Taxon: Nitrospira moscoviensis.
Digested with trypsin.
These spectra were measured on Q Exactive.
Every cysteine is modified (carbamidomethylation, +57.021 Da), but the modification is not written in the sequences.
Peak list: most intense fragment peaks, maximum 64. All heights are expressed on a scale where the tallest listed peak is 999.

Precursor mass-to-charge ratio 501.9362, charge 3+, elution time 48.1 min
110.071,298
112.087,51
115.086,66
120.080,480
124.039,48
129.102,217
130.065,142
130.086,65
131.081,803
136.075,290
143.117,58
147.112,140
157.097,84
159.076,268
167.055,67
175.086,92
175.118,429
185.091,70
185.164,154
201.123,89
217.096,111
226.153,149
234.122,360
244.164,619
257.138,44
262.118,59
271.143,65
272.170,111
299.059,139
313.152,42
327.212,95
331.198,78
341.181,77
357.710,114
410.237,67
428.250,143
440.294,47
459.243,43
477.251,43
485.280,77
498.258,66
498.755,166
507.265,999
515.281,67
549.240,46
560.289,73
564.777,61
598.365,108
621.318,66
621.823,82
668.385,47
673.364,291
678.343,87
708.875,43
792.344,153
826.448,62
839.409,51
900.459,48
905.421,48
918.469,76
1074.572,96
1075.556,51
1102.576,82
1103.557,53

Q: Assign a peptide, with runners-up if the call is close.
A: SAGIRIPMYSPSPK - high, 99%

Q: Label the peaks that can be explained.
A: 131.081 = a2, 244.164 = y2, 673.364 = y12++, 136.075 = imm Y, 159.076 = b2, 129.102 = y1-H2O, 226.153 = y2-H2O, 428.250 = y4, 147.112 = y1, 598.365 = b6, 327.212 = internal GIR, 678.343 = y6, 157.097 = y3-H2O++, 621.823 = b12-H2O++, 331.198 = y3, 485.280 = b5, 515.281 = y5, 410.237 = y4-H2O, 498.258 = y5-NH3, 130.086 = y1-NH3, 826.448 = b8, 112.087 = imm R-NH3, 440.294 = internal GIRI

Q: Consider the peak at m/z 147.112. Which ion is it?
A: m/z 147.112 is due to y1, that is, the last residue (K), charge 1+.

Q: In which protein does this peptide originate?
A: Glutamine synthetase (glnA, A0A0K2G9R8), residues 339 to 352.

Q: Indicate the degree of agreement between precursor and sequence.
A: The error is -3.2 ppm, given a calculated m/z of 501.9378.

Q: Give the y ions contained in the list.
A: y1, y2, y3, y4, y5, y6 and y12.